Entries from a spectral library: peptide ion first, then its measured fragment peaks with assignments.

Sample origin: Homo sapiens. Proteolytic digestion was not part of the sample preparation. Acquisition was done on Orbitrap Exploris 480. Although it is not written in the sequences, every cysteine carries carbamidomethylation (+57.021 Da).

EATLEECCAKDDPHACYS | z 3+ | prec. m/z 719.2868
102.055|11 a1
106.050|7 y1
110.072|5 imm(H)
113.060|10
129.102|7
133.043|4 imm(C(cam))
136.076|11 imm(Y)
143.071|37
155.083|13
173.093|38 a2
178.054|26
180.048|5
183.077|19 b2-H2O
185.081|17
187.145|34 internal TL-CO
201.088|25 b2
203.091|10
210.025|7
215.140|16 internal TL
232.076|7 internal CA
235.120|11 internal PH
243.135|8 internal LE
266.114|5
269.116|6 y2
284.125|25 b3-H2O
302.136|14 b3
306.158|5 internal PHA
344.181|5 internal TLE
351.204|26
369.214|18
379.198|9
397.208|15 b4-H2O
429.145|10 y3
466.188|11 internal PHAC
500.183|5 y4
526.252|5 b5-H2O
601.254|5
618.912|7 y15+++
629.250|9 internal PHACY
637.237|5 y5
662.261|5 y11++
672.740|4
716.284|4 y6-H2O
734.295|100 y6
737.265|12
742.276|19 y12++
750.251|9
764.309|4
797.795|9 y13-H2O++
806.797|39 y13++
818.801|7
861.290|6
862.312|23 y14-H2O++
871.320|72 y14++
879.298|18
927.861|27 y15++
964.344|5 y8
978.384|27 y16++
990.333|9
1008.343|37
1092.448|7 y9
1121.425|16
1163.476|6 y10
1222.476|16
Estimated confidence: 99%

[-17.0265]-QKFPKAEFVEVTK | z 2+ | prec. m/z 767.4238
102.055|5 imm(E)
103.022|9
109.029|7
113.060|6
120.081|10 imm(F)
127.039|16
129.103|31 y1-H2O
130.087|6 y1-NH3
134.994|10
135.048|6
136.076|5
143.071|14
147.113|19 y1
167.072|6
185.081|12
223.119|100
226.155|22 internal PK
230.150|7 y2-H2O
240.135|15 b2
248.161|38 y2
347.229|14 y3
359.207|5 a3
369.189|12 b3-H2O
387.203|27 b3
476.272|10 y4
499.151|9
501.152|17
517.157|5
519.159|7
525.797|5 y9++
535.164|5
545.138|7
574.323|42 y10++
594.308|10 b10++
597.370|13
612.353|8 b5
624.382|5
629.999|6
630.342|5
644.357|5
647.858|26 y11++
682.421|42
683.394|7 b6
694.370|7 b12++
722.410|12 y6
749.277|6
758.424|13
763.634|7
763.883|7
801.415|5
812.437|6 b7
823.433|6
851.453|15 y7
900.486|8
922.491|29 y8
959.499|5 b8
1050.580|8 y9
1051.570|5
1058.571|13 b9
1147.638|46 y10
1187.612|24 b10
1286.687|26 b11
1387.740|9 b12
1388.719|6
Estimated confidence: 99%

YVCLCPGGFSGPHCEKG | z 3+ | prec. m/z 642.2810
102.055|6 imm(E)
110.072|5 imm(H)
120.081|13 imm(F)
129.103|24
131.118|6
133.043|38 imm(C(cam))
135.048|13
136.076|77 imm(Y)
178.054|34
204.135|8 y2
210.026|32
212.021|5
235.145|99 a2
246.128|38 internal CL-CO
260.107|5 internal VC
263.140|28 b2
274.122|37 internal CL
291.150|5
332.161|6
409.872|13
423.171|31 b3
434.154|33 internal CLC
445.243|4
493.207|8 y4
510.597|6
536.256|6 b4
544.233|5
547.609|4
554.899|11 y15+++
562.267|6
562.615|5
566.746|8 y11++
570.219|6
577.760|7
588.231|11
599.971|8
606.252|9
615.274|100 y12++
624.244|5
637.292|13
640.613|9
675.350|6
675.593|5
686.282|8 y13-H2O++
686.781|13 y13-NH3++
695.290|60 y13++
701.341|10
710.367|10
727.322|8 y6
742.381|4
742.629|5
751.831|9 y14++
752.330|10 y14++ isotope
784.343|12 y7
823.340|7 y15-NH3++
831.846|39 y15++
871.371|18 y8
900.139|4
900.462|7
1026.419|5
1075.469|9 y10
1132.492|12 y11
1229.542|63 y12
1389.572|8 y13
Estimated confidence: 99%

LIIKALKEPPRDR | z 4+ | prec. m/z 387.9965
102.055|6 imm(E)
102.092|4
110.072|13
111.117|5
115.022|5
120.081|12
129.103|74
130.051|13
133.086|33
136.076|7
146.082|7
158.045|21
160.043|12
160.098|5
175.119|12 y1
176.020|16
177.113|19
178.016|3
178.054|21
194.032|5
199.181|61 a2
201.124|4
203.066|9
210.026|18
212.042|13
213.048|4
214.037|4
221.140|4
222.666|8
227.176|11 b2
228.135|4
231.061|12
242.187|7 internal IK
260.041|14
269.959|4
273.073|16
276.020|5
283.176|4
284.174|4
284.678|4
320.680|28 y5++
322.198|4
358.129|4
361.209|5 y9+++
370.047|6
370.122|12
371.229|82 internal LKE
385.203|6 y6++
398.235|11
403.908|41 y10+++
441.603|100 y11+++
449.252|12 y7++
466.257|5
466.597|4
479.298|56 y12+++
505.793|15 y8++
517.297|4
541.311|87 y9++
596.357|4 y10-H2O++
596.847|5 y10-NH3++
605.359|50 y10++
623.331|4 y5-NH3
640.355|6 y5
661.896|7 y11++
Estimated confidence: 99%

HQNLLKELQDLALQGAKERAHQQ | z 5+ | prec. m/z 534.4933
101.071|14 imm(Q)
110.071|12 imm(H)
129.103|9
133.086|5
147.077|8 y1
223.120|5
257.125|6 y2-H2O
258.111|4 y2-NH3
266.126|6 b2
379.194|6
380.169|6 b3
407.216|7
422.563|14 y11+++
429.604|6
429.936|8
432.242|5 b7++
439.732|5 y7-H2O++
446.242|6 y12+++
484.257|5 y8++
488.784|8 b8++
493.252|13 b4
495.253|5
497.298|7
504.260|8 y9-NH3++
512.768|47 y9++
531.088|8 precursor-NH3^5
531.287|11 precursor-NH3^5 isotope
531.487|7 precursor-NH3^5 2nd isotope
552.814|7 b9++
559.290|4
559.775|5
560.304|6
567.793|15 y10-H2O++
568.287|42 y10-NH3++
576.798|54 y10++
599.331|7
599.582|6
601.821|8
606.338|20 b5
610.327|100 b10++
614.318|6
615.821|6
624.830|8 y11-NH3++
631.341|5
631.599|6
631.850|5
633.341|62 y11++
645.844|8
652.873|7
660.345|8 y12-NH3++
666.870|19 b11++
668.860|58 y12++
688.384|9
693.884|6
702.389|25 b12++
715.447|5
715.946|6
725.401|5 y13++
727.402|6
757.969|5
758.473|8
758.959|5
782.917|7 y14++
1024.533|5 y9
Estimated confidence: 99%

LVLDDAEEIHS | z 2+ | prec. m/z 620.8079
101.071|4
102.055|6 imm(E)
110.072|11 imm(H)
113.060|7
116.071|2
120.081|6
129.103|14
130.051|3
133.061|2
133.086|17
136.076|8
143.071|20
146.081|2
155.070|6
160.043|3
173.129|6
177.113|6
178.054|11
185.081|6
185.165|100 a2
201.124|5 internal LD-CO
203.091|9
210.026|6
213.090|2
213.160|60 b2
221.103|2
225.099|4 y2-H2O
229.119|6 internal LD
243.109|21 y2
326.245|4 b3
344.146|4 internal LDD
356.194|7 y3
485.235|5 y4
506.226|4
514.731|7 y9++
560.184|4
564.260|2 y10++
602.267|2
603.305|2
611.802|2 precursor-H2O++
614.279|8 y5
617.503|2
650.334|2
650.578|2
673.267|9
679.347|3
685.317|12 y6
707.351|2
711.358|4
711.605|5
715.409|3
765.456|2
766.444|3
782.328|3 y7-H2O
786.349|6
800.344|21 y7
810.326|6
895.423|3
897.354|3 y8-H2O
915.372|42 y8
923.413|9
1010.445|6 y9-H2O
1028.456|83 y9
1127.524|8 y10
Estimated confidence: 99%